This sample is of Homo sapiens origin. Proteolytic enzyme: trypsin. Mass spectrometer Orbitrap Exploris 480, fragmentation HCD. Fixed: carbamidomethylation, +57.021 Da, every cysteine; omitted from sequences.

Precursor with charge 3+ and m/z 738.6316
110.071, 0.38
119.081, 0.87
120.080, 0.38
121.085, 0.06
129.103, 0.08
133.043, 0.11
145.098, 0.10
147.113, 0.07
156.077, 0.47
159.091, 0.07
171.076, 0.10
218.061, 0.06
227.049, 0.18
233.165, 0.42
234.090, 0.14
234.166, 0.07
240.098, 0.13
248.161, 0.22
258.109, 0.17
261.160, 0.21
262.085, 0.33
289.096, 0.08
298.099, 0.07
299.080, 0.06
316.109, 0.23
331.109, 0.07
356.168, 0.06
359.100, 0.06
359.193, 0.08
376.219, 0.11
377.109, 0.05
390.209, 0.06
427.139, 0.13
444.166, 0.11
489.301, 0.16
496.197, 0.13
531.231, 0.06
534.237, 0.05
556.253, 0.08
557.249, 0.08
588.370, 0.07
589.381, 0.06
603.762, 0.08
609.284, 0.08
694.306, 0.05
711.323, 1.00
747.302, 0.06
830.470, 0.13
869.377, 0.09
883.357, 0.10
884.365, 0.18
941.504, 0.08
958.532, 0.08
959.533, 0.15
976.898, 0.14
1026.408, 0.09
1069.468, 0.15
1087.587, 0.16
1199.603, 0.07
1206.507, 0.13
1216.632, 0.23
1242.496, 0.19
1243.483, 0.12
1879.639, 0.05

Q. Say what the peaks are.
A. [(156.077, "y1+"), (316.109, "y2+"), (444.166, "y3+"), (557.249, "y4+"), (711.323, "y6+"), (356.168, "y6++"), (883.357, "y8+"), (1069.468, "y9+"), (1206.507, "y10+"), (603.762, "y10++"), (976.898, "y16++"), (262.085, "b2+"), (298.099, "y2-H2O+"), (427.139, "y3-NH3+"), (694.306, "y6-NH3+"), (331.109, "b3-H2O+"), (234.090, "a2+"), (359.100, "int(CSE-H2O)"), (377.109, "int(CSE)"), (496.197, "int(HWGD)"), (556.253, "int(PGLQC)"), (110.071, "immonium H"), (133.043, "immonium C(cam)"), (159.091, "immonium W")]

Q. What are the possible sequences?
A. TCSECQELHWGDPGLQCH
ID confidence: confident